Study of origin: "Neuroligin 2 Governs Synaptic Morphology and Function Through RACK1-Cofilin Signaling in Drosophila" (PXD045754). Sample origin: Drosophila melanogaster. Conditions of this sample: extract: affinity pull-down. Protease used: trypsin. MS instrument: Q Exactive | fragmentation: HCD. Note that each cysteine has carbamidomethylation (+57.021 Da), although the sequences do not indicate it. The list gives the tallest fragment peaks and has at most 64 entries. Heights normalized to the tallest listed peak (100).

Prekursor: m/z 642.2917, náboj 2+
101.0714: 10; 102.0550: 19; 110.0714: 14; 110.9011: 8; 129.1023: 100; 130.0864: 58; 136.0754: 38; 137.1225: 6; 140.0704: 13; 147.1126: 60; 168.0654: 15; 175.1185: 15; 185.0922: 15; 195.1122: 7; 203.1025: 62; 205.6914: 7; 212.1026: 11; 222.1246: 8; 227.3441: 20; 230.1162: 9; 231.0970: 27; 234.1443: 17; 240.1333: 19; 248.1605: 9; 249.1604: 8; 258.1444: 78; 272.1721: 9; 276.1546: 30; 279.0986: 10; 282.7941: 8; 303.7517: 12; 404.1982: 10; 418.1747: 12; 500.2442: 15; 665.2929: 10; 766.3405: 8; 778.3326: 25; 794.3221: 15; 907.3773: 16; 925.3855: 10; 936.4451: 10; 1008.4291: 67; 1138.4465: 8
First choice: TEYDREVDEK
Assignment confidence: probable
Close rivals: none
Molecular formula: C53H82N14O23
Monoisotopic mass: 1282.5677 Da
Precursor mass error: +0.9 ppm
Explained intensity: 64%
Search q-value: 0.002
Source protein: Phosphotransferase (Hex-C, Q9GTU5)
Species: Drosophila melanogaster
Residues the ladder does not order: T1-E2, Y3-R5, V7-D8
Annotation:
129.1023 y1-H2O
258.1444 y2-H2O
1008.4291 b8
203.1025 a2
147.1126 y1
130.0864 y1-NH3
136.0754 imm Y
276.1546 y2
231.0970 b2
102.0550 imm E
794.3221 b6
500.2442 internal DREV
279.0986 internal YD
665.2929 b5
766.3405 a6